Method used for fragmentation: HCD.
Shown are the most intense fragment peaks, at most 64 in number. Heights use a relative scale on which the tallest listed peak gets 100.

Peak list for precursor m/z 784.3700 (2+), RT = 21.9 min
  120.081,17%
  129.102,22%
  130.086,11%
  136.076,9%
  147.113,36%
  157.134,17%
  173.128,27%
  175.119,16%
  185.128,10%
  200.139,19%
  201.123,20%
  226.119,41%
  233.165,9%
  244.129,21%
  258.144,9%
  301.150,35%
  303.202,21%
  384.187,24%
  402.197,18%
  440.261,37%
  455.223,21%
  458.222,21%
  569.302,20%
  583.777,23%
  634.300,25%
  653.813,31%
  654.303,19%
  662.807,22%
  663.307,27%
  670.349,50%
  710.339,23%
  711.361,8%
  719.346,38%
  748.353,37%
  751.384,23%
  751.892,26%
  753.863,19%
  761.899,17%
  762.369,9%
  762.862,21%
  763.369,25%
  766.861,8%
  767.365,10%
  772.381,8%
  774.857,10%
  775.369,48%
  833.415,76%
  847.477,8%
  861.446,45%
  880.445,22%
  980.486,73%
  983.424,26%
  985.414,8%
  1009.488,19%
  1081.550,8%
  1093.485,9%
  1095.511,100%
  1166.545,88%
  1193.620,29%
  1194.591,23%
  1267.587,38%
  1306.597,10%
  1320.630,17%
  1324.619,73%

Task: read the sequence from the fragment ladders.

For the precursor at m/z 784.3700 in charge state 2+, the neutral mass is 1566.725 Da.

The y series is read from the C-terminus and starts from water plus a proton (19.018):
y1 147.113: +128.095 = K
y? 303.202: +156.089 = a gap that may be R, or G + V (this step gives no order)
y? 440.261: +137.059 = H
y? 569.302: +129.041 = E
y? 670.349: +101.047 = T
y? 833.415: +163.066 = Y
y? 980.486: +147.071 = F
y? 1095.511: +115.025 = D
y? 1166.545: +71.034 = A
y? 1267.587: +101.042 = T
y? 1324.619: +57.032 = G
MH+ - last y ion: 243.11 = a gap that may be D + K, or G + W, or R + S (this step gives no order)

Start at 1.007 (a proton) and follow the b series from the N-terminus:
b2 244.129: +243.122 = a gap that may be D + K, or R + S (this step gives no order)
b3 301.150: +57.021 = G
b4 402.197: +101.047 = T

The steps fix {243.122}GTADFYTEH{156.089}K, where a mass stands for residues that they leave open.

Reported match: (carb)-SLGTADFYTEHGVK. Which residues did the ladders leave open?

243.122 = (carb)-SL (calculated 243.122)
156.089 = GV (calculated 156.090)
The whole peptide comes to 1566.731 Da, against 1566.725 measured.

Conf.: 0.99
What each peak is: 120.081 (imm. F) | 129.102 (y1-H2O) | 130.086 (y1-NH3) | 136.076 (imm. Y) | 147.113 (y1) | 226.119 (b2-H2O) | 244.129 (b2) | 301.150 (b3) | 303.202 (y3) | 384.187 (b4-H2O) | 402.197 (b4) | 440.261 (y4) | 455.223 (b5-H2O) | 569.302 (y5) | 583.777 (y10 2+) | 634.300 (y11 2+) | 653.813 (y12-H2O 2+) | 654.303 (y12-NH3 2+) | 662.807 (y12 2+) | 663.307 (y12 2+ 13C) | 670.349 (y6) | 719.346 (y13 2+) | 775.369 (p-H2O 2+) | 833.415 (y7) | 980.486 (y8) | 1095.511 (y9) | 1166.545 (y10) | 1267.587 (y11) | 1306.597 (y12-H2O) | 1324.619 (y12)